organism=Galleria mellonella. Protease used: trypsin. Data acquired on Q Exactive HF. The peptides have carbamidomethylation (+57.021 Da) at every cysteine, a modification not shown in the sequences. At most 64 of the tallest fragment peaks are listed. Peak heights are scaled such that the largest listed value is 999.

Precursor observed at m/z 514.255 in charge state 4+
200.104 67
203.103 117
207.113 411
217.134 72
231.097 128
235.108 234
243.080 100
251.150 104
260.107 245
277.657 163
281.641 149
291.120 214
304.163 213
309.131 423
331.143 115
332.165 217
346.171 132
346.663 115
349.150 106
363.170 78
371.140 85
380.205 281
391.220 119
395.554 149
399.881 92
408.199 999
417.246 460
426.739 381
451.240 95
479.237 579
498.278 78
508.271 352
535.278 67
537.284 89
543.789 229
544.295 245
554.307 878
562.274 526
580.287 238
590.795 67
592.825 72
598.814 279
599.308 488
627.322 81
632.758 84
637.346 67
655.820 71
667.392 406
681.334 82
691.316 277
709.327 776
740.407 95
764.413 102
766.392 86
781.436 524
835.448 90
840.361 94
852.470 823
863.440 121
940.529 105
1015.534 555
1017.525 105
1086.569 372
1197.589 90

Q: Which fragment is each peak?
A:
| m/z | ion |
|---|---|
| 200.104 | internal QA |
| 203.103 | internal TE-CO |
| 207.113 | internal AY-CO |
| 231.097 | internal TE |
| 235.108 | internal AY |
| 251.150 | internal LH |
| 260.107 | internal MQ |
| 277.657 | y4(2+) |
| 281.641 | b6-H2O(2+) |
| 291.120 | b3-H2O |
| 304.163 | y2 |
| 309.131 | b3 |
| 331.143 | internal MQA |
| 349.150 | internal YAN |
| 363.170 | internal QAY |
| 380.205 | a4 |
| 391.220 | y6(2+) |
| 408.199 | b4 |
| 417.246 | y3 |
| 426.739 | y7(2+) |
| 451.240 | a5 |
| 479.237 | b5 |
| 508.271 | y8(2+) |
| 535.278 | y9-NH3(2+) |
| 537.284 | y4-NH3 |
| 543.789 | y9(2+) |
| 544.295 | y9(2+) 13C |
| 554.307 | y4 |
| 562.274 | b6-H2O |
| 580.287 | b6 |
| 598.814 | y10-H2O(2+) |
| 599.308 | y10-NH3(2+) |
| 667.392 | y5 |
| 681.334 | a7 |
| 691.316 | b7-H2O |
| 709.327 | b7 |
| 764.413 | y6-NH3 |
| 781.436 | y6 |
| 835.448 | y7-NH3 |
| 840.361 | b8 |
| 852.470 | y7 |
| 1015.534 | y8 |
| 1086.569 | y9 |

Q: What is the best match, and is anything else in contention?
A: HGNVATEMQAYANLHLER (0.99)

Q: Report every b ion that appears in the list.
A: b3, b4, b5, b6, b7 and b8.